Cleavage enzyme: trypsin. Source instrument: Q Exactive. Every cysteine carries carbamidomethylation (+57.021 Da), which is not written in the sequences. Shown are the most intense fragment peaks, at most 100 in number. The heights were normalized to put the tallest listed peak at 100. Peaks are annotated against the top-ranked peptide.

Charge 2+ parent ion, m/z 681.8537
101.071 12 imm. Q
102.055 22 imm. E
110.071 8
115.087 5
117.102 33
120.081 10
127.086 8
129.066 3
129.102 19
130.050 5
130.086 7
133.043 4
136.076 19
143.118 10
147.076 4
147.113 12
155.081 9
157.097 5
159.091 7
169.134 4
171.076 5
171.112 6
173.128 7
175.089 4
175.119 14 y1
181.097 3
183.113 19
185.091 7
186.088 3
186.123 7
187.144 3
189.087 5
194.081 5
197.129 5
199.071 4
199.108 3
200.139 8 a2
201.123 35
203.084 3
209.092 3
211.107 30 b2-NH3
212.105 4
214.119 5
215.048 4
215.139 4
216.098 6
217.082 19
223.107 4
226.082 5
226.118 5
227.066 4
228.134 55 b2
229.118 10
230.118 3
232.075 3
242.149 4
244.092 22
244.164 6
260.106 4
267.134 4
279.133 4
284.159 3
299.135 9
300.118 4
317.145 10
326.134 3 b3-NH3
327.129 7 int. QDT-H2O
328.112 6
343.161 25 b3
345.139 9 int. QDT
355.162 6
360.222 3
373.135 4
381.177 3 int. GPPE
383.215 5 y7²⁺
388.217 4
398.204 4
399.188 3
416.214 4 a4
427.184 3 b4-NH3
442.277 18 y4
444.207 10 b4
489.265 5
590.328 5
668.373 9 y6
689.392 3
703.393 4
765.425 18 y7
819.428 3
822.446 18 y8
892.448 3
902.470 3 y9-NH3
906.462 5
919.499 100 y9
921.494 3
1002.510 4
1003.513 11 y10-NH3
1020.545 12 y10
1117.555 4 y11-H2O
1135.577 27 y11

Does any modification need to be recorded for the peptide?
Nope.

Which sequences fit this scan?
VQDTPGPPEGPLR, secure

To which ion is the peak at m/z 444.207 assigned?
The m/z 444.207 peak is b4, meaning the first 4 residues (VQDT), charge 1+.

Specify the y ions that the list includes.
y1, y4, y6, y7, y8, y9, y10 and y11.